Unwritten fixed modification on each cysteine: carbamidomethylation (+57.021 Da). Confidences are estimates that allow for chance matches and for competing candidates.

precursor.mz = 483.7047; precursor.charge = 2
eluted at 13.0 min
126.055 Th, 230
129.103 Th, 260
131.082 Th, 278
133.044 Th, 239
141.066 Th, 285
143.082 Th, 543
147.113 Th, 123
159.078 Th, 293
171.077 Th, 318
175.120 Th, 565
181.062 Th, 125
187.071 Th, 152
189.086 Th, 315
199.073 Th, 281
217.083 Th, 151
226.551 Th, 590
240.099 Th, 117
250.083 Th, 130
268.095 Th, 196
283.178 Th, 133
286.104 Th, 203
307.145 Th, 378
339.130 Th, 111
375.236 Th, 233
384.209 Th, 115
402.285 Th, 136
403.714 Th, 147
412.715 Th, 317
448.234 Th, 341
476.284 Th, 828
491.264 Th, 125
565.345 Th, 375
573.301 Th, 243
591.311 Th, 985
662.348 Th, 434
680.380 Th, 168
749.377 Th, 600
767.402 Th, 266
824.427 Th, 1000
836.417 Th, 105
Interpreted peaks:
mz,ion
129.10,y1-H2O
133.04,imm(C(cam))
147.11,y1
159.08,a2
187.07,b2
307.15,y2
491.26,y4
Putative IDs:
#1 ADCEAICK | very likely
Modified residues: only the fixed ones
Molecular formula: C37H63N11O15S2
Precursor error: +0.2 ppm
Explained intensity: 13%
Measured neutral mass: 965.395 Da
Order not fixed by the main ion series: A1-D2, C3-E4, A5-I6
Probably mixed in: ESSADTSLR, 2+, precursor 483.23. Ions: y1 175.12, b2 217.08, y3 375.24, y4 476.28, y5 591.31, y6 662.35, y7 749.38

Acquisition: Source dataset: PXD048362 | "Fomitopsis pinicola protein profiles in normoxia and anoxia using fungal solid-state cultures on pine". This one is from Fomitopsis pinicola. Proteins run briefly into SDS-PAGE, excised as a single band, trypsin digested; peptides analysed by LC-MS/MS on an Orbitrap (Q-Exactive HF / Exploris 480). The peptides result from digestion with trypsin. The measurements were made on Orbitrap Exploris 480.